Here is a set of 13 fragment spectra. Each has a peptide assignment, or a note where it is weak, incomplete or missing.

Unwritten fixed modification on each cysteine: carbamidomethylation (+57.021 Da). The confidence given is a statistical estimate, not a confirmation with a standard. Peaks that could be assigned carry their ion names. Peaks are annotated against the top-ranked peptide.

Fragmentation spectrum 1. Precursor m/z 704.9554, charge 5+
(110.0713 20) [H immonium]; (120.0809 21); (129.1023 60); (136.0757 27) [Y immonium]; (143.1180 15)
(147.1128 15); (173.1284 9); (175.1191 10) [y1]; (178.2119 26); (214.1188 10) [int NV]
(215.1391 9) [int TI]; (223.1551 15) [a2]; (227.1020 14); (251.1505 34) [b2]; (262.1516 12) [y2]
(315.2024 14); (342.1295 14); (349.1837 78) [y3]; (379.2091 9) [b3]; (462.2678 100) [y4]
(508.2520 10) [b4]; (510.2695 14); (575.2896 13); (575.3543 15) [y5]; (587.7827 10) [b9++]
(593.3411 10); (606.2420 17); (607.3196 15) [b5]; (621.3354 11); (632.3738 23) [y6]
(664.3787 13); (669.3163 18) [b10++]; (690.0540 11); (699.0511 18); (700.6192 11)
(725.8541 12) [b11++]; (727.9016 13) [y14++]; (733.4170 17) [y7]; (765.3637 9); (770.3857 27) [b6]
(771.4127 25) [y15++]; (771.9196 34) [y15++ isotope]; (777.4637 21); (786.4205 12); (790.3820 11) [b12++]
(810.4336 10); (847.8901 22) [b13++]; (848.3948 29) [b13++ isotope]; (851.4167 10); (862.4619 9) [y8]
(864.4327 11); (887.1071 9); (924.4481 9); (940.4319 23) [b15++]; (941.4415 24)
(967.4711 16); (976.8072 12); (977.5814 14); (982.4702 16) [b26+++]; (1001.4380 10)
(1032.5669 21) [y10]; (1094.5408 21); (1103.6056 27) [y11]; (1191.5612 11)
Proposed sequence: HLQEVYKEM(+15.99)YLEDANVSTIHAGLETGIISSR at M+1
How sure: 0.98
Could also be: none close

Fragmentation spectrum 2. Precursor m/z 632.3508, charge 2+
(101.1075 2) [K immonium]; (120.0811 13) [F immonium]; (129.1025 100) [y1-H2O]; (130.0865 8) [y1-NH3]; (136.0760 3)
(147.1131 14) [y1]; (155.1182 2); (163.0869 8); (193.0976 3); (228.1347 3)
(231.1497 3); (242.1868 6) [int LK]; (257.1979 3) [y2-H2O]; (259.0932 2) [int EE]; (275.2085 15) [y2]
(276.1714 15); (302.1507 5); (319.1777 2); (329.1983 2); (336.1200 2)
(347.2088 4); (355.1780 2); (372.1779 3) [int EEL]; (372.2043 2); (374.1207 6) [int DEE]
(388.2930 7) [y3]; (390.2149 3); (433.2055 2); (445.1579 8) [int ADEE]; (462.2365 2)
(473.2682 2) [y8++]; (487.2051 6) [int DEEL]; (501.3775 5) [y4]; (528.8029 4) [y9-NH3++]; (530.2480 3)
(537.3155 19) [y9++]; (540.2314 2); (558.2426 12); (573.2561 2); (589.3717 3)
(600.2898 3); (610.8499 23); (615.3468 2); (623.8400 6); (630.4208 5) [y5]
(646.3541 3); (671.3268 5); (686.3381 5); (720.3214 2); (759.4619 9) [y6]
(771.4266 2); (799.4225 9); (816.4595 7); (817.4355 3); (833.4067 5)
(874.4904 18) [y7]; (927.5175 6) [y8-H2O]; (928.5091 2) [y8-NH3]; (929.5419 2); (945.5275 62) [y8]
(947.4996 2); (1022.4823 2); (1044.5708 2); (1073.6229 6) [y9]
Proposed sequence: (+42.01)-FKADEELLKK at M+1
How sure: 0.90
Could also be: none close

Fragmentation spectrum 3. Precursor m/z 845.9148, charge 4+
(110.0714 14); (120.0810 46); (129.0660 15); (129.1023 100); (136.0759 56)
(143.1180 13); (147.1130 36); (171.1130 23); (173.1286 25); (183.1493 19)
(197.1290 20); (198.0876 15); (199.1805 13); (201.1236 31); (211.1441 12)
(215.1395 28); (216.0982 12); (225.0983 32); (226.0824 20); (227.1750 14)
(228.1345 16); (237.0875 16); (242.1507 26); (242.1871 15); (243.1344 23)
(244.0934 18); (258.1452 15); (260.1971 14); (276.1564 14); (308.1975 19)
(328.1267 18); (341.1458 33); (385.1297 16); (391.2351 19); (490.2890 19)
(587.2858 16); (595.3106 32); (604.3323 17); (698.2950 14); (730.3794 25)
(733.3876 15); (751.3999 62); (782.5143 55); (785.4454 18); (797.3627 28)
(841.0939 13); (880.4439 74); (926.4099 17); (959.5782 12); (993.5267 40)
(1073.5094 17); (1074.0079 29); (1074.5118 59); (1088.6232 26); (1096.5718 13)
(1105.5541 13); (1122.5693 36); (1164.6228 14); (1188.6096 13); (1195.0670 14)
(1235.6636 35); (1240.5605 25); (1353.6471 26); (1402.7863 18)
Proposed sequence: no peptide assigned

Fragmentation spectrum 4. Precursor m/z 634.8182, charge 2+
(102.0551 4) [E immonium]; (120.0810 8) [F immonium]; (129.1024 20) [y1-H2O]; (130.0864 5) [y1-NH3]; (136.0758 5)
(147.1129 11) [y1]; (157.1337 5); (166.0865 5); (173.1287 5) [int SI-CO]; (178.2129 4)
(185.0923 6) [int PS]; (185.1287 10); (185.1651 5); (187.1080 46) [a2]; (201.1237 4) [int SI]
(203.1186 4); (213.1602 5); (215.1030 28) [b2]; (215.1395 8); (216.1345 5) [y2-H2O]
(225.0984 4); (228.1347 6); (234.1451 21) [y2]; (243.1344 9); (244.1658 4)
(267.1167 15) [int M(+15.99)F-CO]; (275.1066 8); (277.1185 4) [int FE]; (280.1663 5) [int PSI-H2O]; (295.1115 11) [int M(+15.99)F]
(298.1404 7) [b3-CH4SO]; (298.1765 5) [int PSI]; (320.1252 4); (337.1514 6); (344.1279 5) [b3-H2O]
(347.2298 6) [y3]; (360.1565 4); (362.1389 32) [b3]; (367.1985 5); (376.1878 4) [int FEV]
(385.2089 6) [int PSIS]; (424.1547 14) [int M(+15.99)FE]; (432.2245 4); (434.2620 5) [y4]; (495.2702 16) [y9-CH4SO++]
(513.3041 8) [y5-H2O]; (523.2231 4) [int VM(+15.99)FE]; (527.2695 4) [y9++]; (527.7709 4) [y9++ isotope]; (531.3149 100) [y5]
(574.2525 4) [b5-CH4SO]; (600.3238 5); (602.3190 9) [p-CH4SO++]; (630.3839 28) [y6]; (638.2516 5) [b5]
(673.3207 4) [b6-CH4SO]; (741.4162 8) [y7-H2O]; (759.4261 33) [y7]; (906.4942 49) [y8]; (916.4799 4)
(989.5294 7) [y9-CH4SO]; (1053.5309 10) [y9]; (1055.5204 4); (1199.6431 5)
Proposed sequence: DVM(+15.99)FEVPSISK at M+1
How sure: 0.99
Could also be: none close

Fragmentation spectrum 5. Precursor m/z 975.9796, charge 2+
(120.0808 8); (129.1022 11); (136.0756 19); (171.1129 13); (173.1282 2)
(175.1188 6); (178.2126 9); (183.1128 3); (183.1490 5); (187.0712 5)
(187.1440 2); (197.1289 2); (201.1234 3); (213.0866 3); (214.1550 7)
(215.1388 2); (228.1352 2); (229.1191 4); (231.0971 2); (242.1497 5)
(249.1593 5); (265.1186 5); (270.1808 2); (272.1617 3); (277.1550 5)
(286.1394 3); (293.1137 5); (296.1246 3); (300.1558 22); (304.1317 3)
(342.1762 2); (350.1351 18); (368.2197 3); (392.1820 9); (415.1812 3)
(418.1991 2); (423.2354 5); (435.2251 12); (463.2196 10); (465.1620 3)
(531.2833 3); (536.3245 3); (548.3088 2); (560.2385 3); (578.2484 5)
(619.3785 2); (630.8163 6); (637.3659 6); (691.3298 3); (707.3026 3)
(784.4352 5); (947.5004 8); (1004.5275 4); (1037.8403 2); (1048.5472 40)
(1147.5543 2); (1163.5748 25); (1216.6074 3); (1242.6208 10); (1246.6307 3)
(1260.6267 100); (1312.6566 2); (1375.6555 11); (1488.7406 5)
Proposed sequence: no confident match

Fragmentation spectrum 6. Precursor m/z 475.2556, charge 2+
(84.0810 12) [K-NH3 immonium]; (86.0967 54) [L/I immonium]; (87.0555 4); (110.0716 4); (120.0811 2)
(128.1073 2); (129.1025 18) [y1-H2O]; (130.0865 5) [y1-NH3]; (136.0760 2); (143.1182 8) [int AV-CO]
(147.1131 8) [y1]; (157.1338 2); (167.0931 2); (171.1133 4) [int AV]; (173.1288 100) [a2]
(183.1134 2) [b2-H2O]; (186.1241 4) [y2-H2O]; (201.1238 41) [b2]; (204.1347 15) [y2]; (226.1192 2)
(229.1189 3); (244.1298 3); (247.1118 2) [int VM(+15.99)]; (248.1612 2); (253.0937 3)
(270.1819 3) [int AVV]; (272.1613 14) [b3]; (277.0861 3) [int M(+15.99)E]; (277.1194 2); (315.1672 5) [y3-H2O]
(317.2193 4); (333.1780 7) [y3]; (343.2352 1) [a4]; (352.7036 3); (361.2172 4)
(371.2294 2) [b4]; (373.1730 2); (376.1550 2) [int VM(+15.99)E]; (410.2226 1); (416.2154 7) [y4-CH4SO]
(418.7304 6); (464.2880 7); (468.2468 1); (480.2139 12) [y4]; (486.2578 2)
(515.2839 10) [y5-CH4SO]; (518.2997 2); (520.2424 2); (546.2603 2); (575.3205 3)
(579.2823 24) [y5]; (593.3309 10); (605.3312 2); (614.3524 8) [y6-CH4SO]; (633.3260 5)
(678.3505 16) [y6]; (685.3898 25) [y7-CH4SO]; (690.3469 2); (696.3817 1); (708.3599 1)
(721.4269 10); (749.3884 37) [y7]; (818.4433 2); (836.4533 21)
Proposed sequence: SLAVVM(+15.99)EGK
How sure: 0.99
Could also be: none close

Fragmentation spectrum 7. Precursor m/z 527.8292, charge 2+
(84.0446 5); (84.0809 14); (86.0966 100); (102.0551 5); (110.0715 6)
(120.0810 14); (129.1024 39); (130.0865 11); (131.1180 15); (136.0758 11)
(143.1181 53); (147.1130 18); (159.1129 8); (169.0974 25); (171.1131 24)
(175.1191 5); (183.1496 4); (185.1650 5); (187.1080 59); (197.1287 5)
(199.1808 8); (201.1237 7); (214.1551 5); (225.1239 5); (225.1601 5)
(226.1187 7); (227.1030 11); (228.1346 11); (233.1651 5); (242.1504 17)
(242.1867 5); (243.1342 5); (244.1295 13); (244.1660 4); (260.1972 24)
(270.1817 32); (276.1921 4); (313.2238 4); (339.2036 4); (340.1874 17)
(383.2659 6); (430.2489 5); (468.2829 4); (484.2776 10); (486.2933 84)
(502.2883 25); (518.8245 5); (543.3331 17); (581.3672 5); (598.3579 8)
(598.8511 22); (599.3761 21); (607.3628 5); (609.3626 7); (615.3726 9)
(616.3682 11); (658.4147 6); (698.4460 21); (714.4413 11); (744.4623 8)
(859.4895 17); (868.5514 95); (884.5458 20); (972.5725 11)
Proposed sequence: no peptide assigned

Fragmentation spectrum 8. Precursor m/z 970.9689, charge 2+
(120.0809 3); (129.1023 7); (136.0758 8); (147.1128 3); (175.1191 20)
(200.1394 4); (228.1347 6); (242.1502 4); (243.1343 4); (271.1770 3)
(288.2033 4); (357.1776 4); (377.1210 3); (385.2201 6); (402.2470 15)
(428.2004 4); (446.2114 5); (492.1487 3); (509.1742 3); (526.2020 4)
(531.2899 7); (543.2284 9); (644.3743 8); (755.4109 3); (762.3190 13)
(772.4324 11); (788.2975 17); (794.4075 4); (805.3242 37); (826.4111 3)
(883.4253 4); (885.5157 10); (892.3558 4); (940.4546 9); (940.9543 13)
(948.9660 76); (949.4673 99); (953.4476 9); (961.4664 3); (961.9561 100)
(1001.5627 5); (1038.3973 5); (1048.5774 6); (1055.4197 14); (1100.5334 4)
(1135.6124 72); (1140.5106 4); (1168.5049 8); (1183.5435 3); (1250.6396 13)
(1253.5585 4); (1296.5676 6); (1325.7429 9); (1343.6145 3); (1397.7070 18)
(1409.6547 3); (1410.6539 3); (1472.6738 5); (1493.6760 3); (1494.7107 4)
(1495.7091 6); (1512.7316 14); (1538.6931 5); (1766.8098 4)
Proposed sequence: not identified

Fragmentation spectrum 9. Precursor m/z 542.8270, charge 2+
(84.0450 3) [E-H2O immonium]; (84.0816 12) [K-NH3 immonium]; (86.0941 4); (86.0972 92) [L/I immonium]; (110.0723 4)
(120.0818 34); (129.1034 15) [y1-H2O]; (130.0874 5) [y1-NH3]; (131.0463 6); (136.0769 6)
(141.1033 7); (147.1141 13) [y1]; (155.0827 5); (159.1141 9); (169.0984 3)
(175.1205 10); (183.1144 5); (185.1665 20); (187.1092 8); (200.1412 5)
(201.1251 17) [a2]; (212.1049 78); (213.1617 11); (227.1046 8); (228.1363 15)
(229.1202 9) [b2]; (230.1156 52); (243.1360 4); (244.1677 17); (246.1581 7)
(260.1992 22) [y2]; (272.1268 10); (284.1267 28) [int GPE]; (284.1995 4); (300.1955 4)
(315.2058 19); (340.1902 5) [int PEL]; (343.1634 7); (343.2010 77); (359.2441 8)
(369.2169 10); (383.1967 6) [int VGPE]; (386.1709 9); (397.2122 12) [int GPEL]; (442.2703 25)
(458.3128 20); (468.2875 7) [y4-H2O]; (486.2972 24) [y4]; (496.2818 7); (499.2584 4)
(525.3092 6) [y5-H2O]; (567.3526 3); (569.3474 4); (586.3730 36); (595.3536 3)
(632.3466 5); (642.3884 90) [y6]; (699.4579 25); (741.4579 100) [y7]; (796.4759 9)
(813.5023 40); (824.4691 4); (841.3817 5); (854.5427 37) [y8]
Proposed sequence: (+42.01)-SVIVVGPELK at M+2
How sure: 0.99
Could also be: none close

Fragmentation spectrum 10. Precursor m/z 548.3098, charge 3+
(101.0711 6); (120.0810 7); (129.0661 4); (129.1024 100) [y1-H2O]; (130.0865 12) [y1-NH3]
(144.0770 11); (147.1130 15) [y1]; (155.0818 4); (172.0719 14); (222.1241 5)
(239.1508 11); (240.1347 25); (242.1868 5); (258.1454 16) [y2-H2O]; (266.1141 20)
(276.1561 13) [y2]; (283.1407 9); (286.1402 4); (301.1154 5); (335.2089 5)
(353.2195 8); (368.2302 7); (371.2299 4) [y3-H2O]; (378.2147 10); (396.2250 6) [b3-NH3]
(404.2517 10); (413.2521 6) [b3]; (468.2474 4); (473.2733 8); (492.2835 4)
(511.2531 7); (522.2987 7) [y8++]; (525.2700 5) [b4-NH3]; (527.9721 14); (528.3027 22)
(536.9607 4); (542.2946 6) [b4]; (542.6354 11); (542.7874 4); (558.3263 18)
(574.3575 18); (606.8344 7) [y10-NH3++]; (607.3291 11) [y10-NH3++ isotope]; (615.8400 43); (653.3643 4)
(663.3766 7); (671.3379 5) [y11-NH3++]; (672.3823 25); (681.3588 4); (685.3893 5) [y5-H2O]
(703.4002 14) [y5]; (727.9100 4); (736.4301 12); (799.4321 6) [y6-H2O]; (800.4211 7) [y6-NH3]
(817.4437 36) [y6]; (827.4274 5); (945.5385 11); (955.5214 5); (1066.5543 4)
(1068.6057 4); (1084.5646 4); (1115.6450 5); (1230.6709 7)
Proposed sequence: (+42.01)-IKEEGIINKWIEK at M+1
How sure: 0.60
Could also be: (+42.01)-IKEEGIIN(+0.98)KWIEK (0.30)
A deamidated peptide is hard to tell from a heavier isotope of the unmodified one.

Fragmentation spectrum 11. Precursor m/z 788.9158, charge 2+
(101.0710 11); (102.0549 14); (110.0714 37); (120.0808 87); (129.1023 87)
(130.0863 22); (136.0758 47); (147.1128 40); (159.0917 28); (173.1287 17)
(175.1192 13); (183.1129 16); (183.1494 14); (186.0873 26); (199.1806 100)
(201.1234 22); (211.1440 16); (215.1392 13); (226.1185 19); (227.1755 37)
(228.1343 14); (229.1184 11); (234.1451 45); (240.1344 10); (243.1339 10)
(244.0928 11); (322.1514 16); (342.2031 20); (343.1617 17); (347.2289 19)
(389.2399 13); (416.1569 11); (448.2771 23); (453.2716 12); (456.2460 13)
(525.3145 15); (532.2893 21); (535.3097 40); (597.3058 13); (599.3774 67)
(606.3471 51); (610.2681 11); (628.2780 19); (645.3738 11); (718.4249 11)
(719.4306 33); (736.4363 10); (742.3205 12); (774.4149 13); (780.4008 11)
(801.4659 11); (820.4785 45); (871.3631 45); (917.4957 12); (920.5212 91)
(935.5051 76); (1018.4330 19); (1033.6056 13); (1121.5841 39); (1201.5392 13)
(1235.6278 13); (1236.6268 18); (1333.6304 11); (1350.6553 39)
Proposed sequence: unassigned

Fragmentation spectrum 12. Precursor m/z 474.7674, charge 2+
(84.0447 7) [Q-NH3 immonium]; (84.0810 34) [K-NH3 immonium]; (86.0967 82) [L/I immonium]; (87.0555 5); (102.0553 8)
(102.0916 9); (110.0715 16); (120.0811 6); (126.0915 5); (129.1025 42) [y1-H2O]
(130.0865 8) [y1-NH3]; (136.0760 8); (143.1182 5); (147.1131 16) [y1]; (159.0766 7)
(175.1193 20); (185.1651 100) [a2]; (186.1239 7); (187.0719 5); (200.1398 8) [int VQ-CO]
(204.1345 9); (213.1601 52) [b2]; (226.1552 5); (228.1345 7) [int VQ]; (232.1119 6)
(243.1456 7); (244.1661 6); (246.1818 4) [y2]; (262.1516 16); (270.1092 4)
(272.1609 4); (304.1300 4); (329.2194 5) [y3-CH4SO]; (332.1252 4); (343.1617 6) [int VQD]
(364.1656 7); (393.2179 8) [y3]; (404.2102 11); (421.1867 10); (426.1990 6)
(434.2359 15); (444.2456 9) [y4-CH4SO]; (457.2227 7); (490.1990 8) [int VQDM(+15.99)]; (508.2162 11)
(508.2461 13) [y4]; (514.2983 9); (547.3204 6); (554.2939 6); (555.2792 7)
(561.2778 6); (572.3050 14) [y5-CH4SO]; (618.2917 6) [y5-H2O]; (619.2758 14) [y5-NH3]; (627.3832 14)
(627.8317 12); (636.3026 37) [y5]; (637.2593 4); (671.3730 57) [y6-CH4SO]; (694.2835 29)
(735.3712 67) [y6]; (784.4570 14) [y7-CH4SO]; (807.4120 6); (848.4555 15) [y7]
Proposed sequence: VLVQDM(+15.99)VK at M+1
How sure: 0.99
Could also be: none close

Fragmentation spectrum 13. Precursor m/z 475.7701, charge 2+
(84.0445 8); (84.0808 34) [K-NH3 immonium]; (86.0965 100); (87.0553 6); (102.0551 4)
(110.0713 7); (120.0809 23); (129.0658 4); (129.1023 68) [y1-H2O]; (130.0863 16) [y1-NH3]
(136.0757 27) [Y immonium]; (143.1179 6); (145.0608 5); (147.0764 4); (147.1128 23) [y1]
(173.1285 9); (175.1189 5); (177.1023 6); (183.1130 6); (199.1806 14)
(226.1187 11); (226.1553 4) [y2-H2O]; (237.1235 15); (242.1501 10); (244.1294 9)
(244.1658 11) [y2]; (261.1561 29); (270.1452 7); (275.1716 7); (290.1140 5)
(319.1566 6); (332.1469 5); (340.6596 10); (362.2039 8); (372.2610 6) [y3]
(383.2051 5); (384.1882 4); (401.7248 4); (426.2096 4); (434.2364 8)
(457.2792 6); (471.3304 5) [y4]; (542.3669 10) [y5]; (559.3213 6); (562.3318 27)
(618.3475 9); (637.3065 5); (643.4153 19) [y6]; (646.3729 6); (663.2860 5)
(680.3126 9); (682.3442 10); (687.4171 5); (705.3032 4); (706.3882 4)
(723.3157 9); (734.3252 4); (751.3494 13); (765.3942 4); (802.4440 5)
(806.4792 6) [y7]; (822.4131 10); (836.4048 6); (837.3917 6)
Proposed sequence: (+42.01)-TYTAVKPK at M+1
How sure: 0.90
Could also be: none close

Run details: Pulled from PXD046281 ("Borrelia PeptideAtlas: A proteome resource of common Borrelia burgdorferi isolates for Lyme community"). Species sampled: Borreliella burgdorferi.